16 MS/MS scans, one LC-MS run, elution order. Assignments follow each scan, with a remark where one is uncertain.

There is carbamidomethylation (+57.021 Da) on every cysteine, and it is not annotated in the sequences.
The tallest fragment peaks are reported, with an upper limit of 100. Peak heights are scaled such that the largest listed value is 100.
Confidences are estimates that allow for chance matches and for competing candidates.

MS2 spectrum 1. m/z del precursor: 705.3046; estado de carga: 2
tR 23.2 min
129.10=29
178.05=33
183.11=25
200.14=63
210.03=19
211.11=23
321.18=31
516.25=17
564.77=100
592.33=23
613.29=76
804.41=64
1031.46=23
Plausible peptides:
#1 KCMEMLEDPEK (prob. 0.55)
Peak labels:
m/z 129.10: y(1)-18

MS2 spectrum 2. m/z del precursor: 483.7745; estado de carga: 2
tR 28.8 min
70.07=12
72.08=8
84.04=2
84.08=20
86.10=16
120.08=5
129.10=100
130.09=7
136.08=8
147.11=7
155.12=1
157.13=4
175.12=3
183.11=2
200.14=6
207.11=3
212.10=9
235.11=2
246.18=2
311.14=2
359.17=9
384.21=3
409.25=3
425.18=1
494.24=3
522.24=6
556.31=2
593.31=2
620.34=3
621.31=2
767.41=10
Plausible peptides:
#1 AKPNFYVK (prob. 0.90)
Chemical formula: C47H71N11O11 | Backbone bonds with an ion: 5 of 7
Peak labels:
m/z 70.07: imm P
m/z 72.08: imm V
m/z 84.08: imm K-17
m/z 120.08: imm F
m/z 129.10: y(1)-18
m/z 130.09: y(1)-17
m/z 136.08: imm Y
m/z 147.11: y(1)
m/z 183.11: b(2)-17
m/z 200.14: b(2)
m/z 246.18: y(2)
m/z 359.17: internal PNF
m/z 384.21: y(6)^2
m/z 409.25: y(3)
m/z 425.18: internal NFY
m/z 522.24: internal PNFY
m/z 556.31: y(4)
m/z 621.31: internal PNFYV
m/z 767.41: y(6)

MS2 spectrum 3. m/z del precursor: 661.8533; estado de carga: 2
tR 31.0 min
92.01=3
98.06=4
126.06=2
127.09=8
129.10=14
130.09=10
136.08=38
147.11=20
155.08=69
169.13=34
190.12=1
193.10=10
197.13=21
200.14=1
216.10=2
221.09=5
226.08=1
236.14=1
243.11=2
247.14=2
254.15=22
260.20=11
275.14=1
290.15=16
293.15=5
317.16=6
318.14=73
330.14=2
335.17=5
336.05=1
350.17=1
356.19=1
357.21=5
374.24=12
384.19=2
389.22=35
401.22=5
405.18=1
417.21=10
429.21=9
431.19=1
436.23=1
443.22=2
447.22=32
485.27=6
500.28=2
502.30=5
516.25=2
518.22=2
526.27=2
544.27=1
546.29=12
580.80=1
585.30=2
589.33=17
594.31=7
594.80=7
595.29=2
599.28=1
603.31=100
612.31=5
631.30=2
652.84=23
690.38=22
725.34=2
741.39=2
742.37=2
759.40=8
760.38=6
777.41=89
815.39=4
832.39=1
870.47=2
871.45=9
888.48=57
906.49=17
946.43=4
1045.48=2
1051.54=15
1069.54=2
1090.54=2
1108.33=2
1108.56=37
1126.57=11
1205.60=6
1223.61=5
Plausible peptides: unidentified

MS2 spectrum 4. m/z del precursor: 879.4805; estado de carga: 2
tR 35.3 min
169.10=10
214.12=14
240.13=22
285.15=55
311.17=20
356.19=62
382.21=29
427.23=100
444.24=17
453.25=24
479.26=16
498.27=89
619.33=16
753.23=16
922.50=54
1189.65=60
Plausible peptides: no peptide assigned

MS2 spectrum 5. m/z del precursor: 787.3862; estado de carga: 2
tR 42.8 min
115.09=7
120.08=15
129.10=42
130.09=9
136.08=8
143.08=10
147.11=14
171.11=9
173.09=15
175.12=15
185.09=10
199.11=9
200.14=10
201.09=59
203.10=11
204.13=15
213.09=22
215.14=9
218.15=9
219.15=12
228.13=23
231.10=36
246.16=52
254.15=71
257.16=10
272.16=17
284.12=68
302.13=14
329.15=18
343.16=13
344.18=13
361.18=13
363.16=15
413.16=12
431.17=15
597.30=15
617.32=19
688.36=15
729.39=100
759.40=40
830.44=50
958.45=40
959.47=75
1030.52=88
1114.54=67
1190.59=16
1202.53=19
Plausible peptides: no peptide assigned

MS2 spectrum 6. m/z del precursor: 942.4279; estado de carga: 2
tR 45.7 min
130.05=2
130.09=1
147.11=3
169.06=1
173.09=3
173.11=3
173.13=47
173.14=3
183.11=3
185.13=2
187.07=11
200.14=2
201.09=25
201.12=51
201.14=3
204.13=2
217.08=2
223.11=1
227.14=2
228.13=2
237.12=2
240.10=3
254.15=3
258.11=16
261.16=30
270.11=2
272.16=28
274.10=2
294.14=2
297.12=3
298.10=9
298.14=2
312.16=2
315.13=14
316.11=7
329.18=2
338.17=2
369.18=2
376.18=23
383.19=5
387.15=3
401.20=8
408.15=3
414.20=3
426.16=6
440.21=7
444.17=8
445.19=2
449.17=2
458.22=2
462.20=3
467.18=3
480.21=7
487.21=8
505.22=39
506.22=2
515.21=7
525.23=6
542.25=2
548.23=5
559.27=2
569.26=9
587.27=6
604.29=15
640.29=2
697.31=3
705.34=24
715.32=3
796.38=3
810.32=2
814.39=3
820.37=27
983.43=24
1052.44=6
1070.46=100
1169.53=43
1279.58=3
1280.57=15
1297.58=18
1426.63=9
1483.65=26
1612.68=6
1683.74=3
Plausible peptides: no confident match

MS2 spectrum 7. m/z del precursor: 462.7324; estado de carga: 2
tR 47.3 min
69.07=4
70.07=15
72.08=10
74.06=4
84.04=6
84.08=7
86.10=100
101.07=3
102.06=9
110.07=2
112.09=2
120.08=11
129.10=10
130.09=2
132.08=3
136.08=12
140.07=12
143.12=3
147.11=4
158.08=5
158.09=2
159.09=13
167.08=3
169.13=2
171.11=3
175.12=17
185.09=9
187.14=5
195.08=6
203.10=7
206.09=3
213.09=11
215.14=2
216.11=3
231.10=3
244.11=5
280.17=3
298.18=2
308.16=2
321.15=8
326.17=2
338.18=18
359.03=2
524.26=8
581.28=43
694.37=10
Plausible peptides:
#1 ETLGDRHP (prob. 0.30)
Peak labels:
m/z 70.07: imm P
m/z 74.06: imm T
m/z 84.04: imm E-18
m/z 86.10: imm L/I
m/z 102.06: a(1)
m/z 110.07: imm H
m/z 112.09: imm R-17
m/z 143.12: internal LG-28
m/z 171.11: internal LG
m/z 187.14: internal TL-28
m/z 203.10: a(2)
m/z 213.09: b(2)-18
m/z 215.14: internal TL
m/z 231.10: b(2)
m/z 326.17: b(3)-18
m/z 524.26: y(4)
m/z 581.28: y(5)
m/z 694.37: y(6)

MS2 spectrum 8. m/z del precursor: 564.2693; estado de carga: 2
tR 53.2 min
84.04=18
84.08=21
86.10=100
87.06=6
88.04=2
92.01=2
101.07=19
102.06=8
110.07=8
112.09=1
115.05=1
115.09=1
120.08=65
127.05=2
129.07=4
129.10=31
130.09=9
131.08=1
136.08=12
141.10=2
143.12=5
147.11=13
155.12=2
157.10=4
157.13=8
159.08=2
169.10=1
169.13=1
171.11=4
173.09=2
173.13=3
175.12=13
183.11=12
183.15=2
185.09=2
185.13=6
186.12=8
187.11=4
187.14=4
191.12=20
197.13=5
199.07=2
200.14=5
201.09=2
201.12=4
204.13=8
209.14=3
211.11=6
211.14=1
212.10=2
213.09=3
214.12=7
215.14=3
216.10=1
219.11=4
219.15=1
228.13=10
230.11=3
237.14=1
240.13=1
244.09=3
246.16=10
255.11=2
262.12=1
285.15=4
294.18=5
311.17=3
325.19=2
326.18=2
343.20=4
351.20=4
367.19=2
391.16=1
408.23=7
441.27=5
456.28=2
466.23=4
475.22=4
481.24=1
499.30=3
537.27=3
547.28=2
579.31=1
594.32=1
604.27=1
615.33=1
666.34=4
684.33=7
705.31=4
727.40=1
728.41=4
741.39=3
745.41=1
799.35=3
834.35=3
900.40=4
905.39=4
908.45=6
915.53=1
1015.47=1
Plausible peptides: none found

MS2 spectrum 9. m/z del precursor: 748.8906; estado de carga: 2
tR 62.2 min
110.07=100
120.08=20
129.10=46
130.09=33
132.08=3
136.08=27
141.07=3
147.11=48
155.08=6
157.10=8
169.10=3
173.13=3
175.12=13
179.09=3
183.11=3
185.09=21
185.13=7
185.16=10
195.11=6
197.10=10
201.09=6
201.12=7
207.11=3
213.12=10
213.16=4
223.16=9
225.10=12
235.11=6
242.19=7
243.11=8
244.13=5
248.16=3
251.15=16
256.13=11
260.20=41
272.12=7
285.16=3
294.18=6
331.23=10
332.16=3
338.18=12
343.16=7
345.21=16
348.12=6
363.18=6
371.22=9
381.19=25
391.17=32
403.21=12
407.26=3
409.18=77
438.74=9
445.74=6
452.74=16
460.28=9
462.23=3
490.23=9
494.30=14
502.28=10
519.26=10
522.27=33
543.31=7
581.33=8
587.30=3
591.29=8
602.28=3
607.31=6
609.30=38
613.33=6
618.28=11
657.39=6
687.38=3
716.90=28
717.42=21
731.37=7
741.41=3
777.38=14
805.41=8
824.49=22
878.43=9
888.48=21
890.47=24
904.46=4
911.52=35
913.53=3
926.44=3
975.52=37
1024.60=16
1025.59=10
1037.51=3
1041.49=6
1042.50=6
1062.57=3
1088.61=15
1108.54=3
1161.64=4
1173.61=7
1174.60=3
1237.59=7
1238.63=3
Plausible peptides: no reliable match

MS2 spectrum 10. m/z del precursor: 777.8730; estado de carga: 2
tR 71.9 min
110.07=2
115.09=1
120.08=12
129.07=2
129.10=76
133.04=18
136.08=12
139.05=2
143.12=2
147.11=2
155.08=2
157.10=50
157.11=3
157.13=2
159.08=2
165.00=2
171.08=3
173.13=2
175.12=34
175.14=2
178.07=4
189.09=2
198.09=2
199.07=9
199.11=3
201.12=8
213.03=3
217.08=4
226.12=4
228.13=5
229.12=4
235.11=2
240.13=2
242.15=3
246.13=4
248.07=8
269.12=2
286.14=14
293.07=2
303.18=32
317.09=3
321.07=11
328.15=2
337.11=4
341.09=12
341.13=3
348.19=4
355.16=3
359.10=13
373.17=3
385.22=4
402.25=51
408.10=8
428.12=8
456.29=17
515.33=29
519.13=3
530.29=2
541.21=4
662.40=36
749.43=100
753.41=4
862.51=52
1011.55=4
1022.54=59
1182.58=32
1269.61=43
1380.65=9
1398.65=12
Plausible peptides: not identified

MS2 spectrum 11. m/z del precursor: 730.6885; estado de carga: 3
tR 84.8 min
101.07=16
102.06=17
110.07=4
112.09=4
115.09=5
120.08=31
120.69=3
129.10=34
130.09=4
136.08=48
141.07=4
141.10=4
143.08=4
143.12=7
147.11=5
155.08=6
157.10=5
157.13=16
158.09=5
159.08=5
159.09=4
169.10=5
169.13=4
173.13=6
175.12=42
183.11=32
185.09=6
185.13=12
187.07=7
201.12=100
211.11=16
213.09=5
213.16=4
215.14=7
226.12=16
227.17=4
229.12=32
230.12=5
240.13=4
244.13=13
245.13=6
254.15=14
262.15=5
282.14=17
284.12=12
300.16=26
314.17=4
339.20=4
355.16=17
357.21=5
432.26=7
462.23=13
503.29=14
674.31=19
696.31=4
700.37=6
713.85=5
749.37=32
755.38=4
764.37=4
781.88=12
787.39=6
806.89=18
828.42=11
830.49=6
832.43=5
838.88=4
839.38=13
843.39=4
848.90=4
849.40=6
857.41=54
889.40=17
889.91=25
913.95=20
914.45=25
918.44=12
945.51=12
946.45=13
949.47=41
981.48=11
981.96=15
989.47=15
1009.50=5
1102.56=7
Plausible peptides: unidentified

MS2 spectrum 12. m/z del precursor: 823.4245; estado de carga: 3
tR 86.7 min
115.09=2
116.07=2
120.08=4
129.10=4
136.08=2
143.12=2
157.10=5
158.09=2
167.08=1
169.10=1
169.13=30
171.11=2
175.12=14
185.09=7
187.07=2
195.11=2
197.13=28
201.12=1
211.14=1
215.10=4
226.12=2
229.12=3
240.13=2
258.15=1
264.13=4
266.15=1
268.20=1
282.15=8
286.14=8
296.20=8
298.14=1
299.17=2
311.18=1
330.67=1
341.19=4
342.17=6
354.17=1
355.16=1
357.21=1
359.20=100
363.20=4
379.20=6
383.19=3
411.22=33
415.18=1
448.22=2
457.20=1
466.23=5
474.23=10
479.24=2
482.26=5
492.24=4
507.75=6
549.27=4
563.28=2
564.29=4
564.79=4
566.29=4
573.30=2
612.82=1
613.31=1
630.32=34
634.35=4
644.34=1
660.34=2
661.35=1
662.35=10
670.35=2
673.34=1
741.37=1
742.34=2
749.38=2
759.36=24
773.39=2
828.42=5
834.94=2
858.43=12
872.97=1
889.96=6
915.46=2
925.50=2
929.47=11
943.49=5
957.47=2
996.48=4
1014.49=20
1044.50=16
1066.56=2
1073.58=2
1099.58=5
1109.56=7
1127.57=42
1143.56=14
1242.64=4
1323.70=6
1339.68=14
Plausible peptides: unassigned
A peptide near this m/z would explain some peaks: SPPPSPPPAEGLPVVDAVEGVDPSR, charge 3, m/z 822.75; its peaks: y(1) 175.12, b(2) 185.09, b(3) 282.15, y(3) 359.20, b(4) 379.20, b(5) 466.23, y(4) 474.23, b(6) 563.28, y(5) 573.30, y(6) 630.32, b(7) 660.34, y(7) 759.36, b(9) 828.42, y(8) 858.43, y(9) 929.47, b(10) 957.47, b(11) 1014.49, y(10) 1044.50, b(12) 1127.57, y(12) 1242.64, b(14) 1323.70, y(13) 1339.68

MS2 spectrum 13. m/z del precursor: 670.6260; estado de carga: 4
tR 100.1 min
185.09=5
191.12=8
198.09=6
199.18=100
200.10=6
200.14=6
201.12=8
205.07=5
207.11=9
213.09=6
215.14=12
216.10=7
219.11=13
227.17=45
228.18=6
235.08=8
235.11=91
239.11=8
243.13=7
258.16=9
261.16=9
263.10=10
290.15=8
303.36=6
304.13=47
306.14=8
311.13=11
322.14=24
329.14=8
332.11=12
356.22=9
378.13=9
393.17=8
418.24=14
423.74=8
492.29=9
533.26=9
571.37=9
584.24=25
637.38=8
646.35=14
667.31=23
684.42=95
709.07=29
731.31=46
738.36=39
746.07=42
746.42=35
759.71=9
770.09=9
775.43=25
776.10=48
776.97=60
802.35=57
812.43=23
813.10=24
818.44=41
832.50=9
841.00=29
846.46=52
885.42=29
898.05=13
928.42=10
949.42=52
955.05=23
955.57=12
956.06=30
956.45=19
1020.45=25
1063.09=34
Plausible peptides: unknown

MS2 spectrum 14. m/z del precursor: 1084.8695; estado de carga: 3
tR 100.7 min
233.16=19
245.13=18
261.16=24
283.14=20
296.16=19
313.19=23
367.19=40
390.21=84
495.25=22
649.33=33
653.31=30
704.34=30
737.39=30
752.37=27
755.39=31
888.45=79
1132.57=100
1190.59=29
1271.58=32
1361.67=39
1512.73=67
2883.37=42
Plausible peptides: none found

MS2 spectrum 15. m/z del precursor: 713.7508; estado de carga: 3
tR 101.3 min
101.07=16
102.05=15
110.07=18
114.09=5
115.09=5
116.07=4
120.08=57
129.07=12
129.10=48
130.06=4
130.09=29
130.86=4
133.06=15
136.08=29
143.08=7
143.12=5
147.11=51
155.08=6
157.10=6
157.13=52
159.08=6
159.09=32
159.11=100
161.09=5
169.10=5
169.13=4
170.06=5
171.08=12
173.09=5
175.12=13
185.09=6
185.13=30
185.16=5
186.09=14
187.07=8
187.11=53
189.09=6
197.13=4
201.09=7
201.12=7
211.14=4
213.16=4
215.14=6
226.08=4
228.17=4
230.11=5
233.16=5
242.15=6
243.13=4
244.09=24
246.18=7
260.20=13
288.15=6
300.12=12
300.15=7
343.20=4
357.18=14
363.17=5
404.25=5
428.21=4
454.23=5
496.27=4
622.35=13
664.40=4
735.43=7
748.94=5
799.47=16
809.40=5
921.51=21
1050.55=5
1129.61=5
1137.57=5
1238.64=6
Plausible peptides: no reliable match

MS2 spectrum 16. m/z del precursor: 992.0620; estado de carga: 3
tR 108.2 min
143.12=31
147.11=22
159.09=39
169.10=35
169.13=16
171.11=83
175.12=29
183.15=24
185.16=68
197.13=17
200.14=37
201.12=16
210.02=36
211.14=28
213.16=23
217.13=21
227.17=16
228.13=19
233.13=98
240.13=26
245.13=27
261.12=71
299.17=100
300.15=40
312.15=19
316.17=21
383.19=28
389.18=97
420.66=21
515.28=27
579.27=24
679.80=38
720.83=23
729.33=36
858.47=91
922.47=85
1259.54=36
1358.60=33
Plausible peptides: none found

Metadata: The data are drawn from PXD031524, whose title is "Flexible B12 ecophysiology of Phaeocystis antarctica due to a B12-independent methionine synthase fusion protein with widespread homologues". Source species: Phaeocystis antarctica. The study examines how the Antarctic haptophyte Phaeocystis antarctica responds to a matrix of iron and vitamin B12 conditions, testing whether it requires B12. Cultures were analysed by label-free shotgun proteomics with proteogenomics, which detected a B12-independent methionine synthase fusion protein (MetE-fusion). Tryptic digests of culture proteins; trap and C18 reverse-phase nano-LC (140 min gradient) on a Q Exactive Orbitrap, data-dependent top-10 MS2, label-free. Digestion enzyme: trypsin. Mass spectrometer used: Q Exactive.